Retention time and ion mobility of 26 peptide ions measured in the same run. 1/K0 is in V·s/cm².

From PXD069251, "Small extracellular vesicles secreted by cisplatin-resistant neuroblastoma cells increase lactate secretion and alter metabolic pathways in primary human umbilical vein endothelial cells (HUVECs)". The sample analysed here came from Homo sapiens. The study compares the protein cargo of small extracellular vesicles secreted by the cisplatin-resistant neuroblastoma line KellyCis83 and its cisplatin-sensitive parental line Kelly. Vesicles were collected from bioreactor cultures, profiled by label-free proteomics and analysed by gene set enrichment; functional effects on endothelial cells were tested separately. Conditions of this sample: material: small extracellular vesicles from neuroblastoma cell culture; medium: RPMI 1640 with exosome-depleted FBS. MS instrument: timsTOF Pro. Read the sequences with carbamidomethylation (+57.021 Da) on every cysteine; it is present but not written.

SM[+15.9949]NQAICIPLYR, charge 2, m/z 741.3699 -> 1/K0 0.974, RT 34.5 min
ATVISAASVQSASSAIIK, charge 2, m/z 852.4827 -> 1/K0 1.090, RT 36.8 min
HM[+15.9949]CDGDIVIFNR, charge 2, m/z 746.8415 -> 1/K0 0.985, RT 25.5 min
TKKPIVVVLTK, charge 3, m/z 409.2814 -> 1/K0 0.768, RT 15.1 min
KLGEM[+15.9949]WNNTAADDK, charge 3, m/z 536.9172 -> 1/K0 0.764, RT 14.3 min
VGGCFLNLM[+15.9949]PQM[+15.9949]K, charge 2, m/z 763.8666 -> 1/K0 1.018, RT 31.9 min
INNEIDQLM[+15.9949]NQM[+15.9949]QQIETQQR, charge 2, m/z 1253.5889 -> 1/K0 1.255, RT 29.3 min
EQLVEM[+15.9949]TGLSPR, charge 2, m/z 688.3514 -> 1/K0 0.960, RT 23.5 min
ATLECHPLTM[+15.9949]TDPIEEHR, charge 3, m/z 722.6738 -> 1/K0 0.898, RT 21.2 min
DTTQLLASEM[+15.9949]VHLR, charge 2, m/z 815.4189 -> 1/K0 1.101, RT 30.3 min
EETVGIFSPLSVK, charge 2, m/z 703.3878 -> 1/K0 0.977, RT 41.7 min
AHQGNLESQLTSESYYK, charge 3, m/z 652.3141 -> 1/K0 0.854, RT 24.7 min
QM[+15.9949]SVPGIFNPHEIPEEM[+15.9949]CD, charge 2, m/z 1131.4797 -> 1/K0 1.188, RT 37.0 min
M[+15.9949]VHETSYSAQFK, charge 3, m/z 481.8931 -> 1/K0 0.784, RT 13.4 min
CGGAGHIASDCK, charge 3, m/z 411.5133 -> 1/K0 0.782, RT 8.8 min
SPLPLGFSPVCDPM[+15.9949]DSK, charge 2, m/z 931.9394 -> 1/K0 1.095, RT 40.1 min
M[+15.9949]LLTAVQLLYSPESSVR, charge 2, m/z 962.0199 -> 1/K0 1.138, RT 48.4 min
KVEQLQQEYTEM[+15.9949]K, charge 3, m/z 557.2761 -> 1/K0 0.810, RT 13.9 min
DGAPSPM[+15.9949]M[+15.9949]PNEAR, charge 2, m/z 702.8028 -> 1/K0 0.948, RT 11.5 min
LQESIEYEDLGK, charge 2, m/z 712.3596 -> 1/K0 0.976, RT 27.4 min
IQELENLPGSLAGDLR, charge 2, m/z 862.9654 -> 1/K0 1.071, RT 42.6 min
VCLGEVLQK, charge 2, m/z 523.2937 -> 1/K0 0.858, RT 27.4 min
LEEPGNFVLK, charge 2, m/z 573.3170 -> 1/K0 0.885, RT 31.2 min
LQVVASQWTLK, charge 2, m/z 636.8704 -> 1/K0 0.935, RT 35.1 min
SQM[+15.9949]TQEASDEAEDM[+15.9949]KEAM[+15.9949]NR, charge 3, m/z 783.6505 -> 1/K0 0.934, RT 10.2 min
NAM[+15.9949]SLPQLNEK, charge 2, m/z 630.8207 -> 1/K0 0.914, RT 20.2 min